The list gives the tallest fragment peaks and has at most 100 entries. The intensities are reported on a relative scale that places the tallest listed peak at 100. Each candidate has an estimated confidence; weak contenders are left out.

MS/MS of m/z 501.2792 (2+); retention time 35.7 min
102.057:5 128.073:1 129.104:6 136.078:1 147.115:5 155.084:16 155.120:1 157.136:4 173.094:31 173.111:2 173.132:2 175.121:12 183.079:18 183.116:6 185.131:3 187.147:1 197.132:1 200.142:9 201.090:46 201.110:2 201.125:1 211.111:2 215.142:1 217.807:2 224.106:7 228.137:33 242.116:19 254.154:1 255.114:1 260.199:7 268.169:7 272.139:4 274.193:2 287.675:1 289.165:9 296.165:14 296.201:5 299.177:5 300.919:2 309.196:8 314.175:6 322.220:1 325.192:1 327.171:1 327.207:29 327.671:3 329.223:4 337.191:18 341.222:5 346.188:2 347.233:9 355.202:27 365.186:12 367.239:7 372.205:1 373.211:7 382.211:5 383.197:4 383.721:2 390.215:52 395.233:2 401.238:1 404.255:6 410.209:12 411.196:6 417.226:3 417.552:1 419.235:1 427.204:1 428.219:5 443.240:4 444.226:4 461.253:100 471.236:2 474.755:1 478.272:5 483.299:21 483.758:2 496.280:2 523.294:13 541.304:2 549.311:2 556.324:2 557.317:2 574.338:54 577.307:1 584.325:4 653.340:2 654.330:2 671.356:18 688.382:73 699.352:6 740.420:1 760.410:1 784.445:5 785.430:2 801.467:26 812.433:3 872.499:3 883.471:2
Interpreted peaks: y1 (175.121), y2 (289.165), y3 (390.215), y4 (461.253), y5 (574.338), y5^2+ (287.675), y6 (688.382), y7 (801.467), y7^2+ (401.238), y8 (872.499), b2 (201.090), b3 (314.175), b4 (428.219), b5 (541.304), y2-NH3 (272.139), y3-H2O (372.205), y4-H2O (443.240), y4-NH3 (444.226), y5-H2O (556.324), y5-NH3 (557.317), y6-NH3 (671.356), y7-NH3 (784.445), b2-H2O (183.079), b3-H2O (296.165), b4-H2O (410.209), b4-NH3 (411.196), b5-H2O (523.294), a1 (102.057), a2 (173.094), internal AL-CO (157.136), internal AL (185.131), internal LN-CO (200.142), internal LN (228.137), internal ALN (299.177), internal LNL (341.222)
Likeliest peptide: EALNLATNR
Conf.: confident, 99%
Monoisotopic mass: 1000.5302 Da
Precursor error: +13.7 ppm
Bonds covered: 8 of 8
Observed mass: 1000.544 Da

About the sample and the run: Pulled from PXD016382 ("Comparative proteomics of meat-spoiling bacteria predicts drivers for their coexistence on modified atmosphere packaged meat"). The protease here was trypsin. These are HCD spectra acquired on Q Exactive HF-X.